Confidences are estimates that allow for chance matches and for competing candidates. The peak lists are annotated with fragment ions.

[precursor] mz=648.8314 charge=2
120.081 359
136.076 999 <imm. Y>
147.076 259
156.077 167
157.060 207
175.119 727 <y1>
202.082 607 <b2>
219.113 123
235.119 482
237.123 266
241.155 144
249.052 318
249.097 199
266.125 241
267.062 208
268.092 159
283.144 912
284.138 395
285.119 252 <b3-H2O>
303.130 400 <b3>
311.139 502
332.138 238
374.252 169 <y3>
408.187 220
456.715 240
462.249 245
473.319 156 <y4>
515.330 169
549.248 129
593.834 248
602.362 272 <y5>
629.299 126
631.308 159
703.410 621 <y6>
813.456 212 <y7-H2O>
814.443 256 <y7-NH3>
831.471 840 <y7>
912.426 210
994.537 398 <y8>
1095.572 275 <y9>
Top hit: SNTYQTEVAKR
Confidence in the match: 99%
PTMs: none; Chemical formula: C54H89N17O20; Monoisotopic mass: 1295.6470 Da; Error: +1.0 ppm; Share of listed intensity explained: 47%; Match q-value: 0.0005; Observed mass: 1295.648 Da; Order taken from the database: S1-N2, A9-K10

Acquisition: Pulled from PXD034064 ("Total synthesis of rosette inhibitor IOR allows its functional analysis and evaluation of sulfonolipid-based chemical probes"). Proteolytic enzyme: trypsin.